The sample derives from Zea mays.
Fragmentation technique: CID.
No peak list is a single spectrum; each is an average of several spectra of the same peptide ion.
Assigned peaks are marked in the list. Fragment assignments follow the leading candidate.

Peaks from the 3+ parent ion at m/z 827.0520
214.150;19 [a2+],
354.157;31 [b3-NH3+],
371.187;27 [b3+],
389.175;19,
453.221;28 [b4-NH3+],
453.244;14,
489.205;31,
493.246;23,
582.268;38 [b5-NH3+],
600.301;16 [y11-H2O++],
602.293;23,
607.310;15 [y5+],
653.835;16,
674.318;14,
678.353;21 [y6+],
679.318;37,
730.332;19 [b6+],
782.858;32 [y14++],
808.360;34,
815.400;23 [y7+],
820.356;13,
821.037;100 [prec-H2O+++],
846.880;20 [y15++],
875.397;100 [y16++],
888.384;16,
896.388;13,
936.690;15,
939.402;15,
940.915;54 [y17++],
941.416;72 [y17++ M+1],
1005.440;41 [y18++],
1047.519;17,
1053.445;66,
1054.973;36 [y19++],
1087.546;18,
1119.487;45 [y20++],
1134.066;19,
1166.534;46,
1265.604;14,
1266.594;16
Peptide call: QLEVEMGQSMEMGTIHAGDFLR
Est. probability: 90%
Modified residues: none
Monoisotopic mass: 2478.1342 Da